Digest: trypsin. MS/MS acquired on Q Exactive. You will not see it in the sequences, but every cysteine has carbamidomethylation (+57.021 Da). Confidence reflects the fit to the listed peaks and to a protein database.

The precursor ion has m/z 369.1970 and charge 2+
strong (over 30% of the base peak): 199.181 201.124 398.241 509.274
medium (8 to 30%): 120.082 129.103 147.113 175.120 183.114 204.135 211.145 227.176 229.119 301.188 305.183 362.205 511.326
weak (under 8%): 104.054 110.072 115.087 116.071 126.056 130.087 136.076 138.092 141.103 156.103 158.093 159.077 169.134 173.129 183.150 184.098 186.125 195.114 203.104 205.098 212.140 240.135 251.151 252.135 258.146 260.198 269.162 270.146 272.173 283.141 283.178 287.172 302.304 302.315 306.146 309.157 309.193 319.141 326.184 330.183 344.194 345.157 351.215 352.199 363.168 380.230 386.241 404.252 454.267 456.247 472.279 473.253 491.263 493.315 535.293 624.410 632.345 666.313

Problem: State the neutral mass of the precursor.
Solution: 736.379 Da, calculated as (m/z − 1.00728) × 2.

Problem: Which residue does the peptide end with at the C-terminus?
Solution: Lysine (K).

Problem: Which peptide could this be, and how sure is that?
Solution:
- DLFGTGK (prob. 99%)

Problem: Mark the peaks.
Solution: y_1 (147.113), y_2 (204.135), y_3 (305.183), y_4 (362.205), y_5 (509.274), b_2 (229.119), y_1-H2O (129.103), y_1-NH3 (130.087), y_2-H2O (186.125), y_3-H2O (287.172), y_4-H2O (344.194), y_5-H2O (491.263), a_2 (201.124), GT internal (159.077), FG internal (205.098), FGT internal (306.146), FGTG internal (363.168), imm. F (120.082)